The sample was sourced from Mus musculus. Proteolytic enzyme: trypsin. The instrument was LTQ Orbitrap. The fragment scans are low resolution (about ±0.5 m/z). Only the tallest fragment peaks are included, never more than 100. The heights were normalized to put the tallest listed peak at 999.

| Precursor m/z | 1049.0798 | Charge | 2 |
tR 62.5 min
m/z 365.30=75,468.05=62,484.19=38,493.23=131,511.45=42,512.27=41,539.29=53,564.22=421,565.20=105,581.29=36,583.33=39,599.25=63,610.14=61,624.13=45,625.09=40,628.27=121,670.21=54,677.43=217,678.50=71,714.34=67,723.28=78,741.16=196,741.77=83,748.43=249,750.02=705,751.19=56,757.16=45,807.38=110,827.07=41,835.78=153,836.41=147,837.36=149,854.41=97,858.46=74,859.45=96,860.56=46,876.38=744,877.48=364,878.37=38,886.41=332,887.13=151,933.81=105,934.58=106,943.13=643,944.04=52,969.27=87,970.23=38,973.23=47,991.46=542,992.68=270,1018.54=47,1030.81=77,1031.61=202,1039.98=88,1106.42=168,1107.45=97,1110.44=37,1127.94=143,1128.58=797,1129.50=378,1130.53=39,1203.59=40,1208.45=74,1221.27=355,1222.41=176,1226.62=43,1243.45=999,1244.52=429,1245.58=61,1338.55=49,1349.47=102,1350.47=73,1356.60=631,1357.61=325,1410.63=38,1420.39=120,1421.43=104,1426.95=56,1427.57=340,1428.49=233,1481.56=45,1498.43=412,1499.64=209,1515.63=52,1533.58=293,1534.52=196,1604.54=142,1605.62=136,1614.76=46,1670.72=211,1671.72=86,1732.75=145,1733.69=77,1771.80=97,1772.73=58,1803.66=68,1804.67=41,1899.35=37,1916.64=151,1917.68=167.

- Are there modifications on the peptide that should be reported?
  Yes, namely a heavy SILAC label on R20.

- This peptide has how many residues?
  Residues: 20.

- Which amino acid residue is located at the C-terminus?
  R = arginine.

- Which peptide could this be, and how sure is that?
  1. IVITGDAALDHDQALAQAIR[Label:13C(6)] | 99%

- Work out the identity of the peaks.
  365.30 y3; 484.19 b5; 493.23 y4; 564.22 y5; 565.20 y5 M+1; 581.29 b6-H2O; 599.25 b6; 670.21 b7; 677.43 y6; 678.50 y6 M+1; 714.34 y13²⁺; 723.28 b8-H2O; 741.16 b8; 748.43 y7; 750.02 y14²⁺; 807.38 y15²⁺; 835.78 y16²⁺; 836.41 b9-H2O; 854.41 b9; 858.46 y8-H2O; 859.45 y8-NH3; 860.56 y8-NH3 M+1; 876.38 y8; 877.48 y8 M+1; 886.41 y17²⁺; 933.81 y18-H2O²⁺; 943.13 y18²⁺; 969.27 b10; 970.23 b10 M+1; 991.46 y9; 1039.98 precursor-H2O²⁺; 1106.42 b11; 1107.45 b11 M+1; 1110.44 y10-H2O; 1128.58 y10; 1129.50 y10 M+1; 1203.59 b12-H2O; 1221.27 b12; 1222.41 b12 M+1; 1226.62 y11-NH3; 1243.45 y11; 1244.52 y11 M+1; 1338.55 y12-H2O; 1349.47 b13; 1350.47 b13 M+1; 1356.60 y12; 1357.61 y12 M+1; 1410.63 y13-NH3; 1420.39 b14; 1421.43 b14 M+1; 1427.57 y13; 1428.49 y13 M+1; 1481.56 y14-NH3; 1498.43 y14; 1515.63 b15-H2O; 1533.58 b15; 1534.52 b15 M+1; 1604.54 b16; 1605.62 b16 M+1; 1670.72 y16; 1671.72 y16 M+1; 1732.75 b17; 1733.69 b17 M+1; 1771.80 y17; 1772.73 y17 M+1; 1803.66 b18; 1804.67 b18 M+1; 1916.64 b19; 1917.68 b19 M+1

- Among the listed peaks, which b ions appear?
  b5, b6, b7, b8, b9, b10, b11, b12, b13, b14, b15, b16, b17, b18 and b19.

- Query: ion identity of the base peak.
  m/z 1243.45 represents y11, namely the last 11 residues (DHDQALAQAIR), charge 1+.

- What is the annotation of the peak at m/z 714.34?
  m/z 714.34 is y13²⁺: the last 13 residues (ALDHDQALAQAIR), charge 2+.

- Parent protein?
  Band 4.1-like protein 2 (Epb41l2, O70318), residues 941 to 960.